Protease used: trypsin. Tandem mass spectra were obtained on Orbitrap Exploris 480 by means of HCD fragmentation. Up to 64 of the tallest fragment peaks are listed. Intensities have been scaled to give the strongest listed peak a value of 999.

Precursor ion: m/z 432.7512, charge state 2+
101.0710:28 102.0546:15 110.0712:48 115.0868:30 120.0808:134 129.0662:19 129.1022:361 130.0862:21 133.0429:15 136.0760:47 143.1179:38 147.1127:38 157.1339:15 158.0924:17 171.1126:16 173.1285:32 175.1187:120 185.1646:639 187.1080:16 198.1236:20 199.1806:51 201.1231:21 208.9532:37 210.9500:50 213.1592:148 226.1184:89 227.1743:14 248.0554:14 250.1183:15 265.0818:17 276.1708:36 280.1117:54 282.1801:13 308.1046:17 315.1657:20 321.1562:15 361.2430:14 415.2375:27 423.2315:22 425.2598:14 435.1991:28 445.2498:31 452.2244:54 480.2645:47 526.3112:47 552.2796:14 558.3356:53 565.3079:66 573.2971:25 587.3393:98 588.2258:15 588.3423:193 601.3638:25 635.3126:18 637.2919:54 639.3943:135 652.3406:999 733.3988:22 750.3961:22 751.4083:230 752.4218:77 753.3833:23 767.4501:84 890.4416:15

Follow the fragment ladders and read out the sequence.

For precursor m/z 432.7512 and charge 2+: neutral mass 863.488 Da.

Take water plus a proton (19.018) as the start and read the y series from the C-terminus:
y1 175.1187: +156.1009 = R
y3 452.2244: +277.1057 = tentatively N + Y, order unknown
y4 565.3079: +113.0835 = L/I
y5 652.3406: +87.0327 = S
y6 751.4083: +99.0677 = V
Last y ion to MH+: 113.09 = L/I

Reading, N- to C-terminus: LVSL<gap 277.1057>R (unresolved stretches are given as masses). L = Leu or Ile.

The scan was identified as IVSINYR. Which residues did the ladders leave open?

NY weighs 277.106, for the gap of 277.1057.
The whole peptide comes to 863.487 Da, against 863.488 measured.

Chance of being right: 0.98
Identified fragments: immonium Y (136.0760), y1-NH3+ (158.0924), internal-SI-CO (173.1285), y1+ (175.1187), a2+ (185.1646), internal-VS (187.1080), internal-SI (201.1231), b2+ (213.1592), b3-H2O+ (282.1801), internal-SIN (315.1657), y2-NH3+ (321.1562), y3-NH3+ (435.1991), y3+ (452.2244), y4+ (565.3079), y5-NH3+ (635.3126), y5+ (652.3406), y6-H2O+ (733.3988), y6+ (751.4083)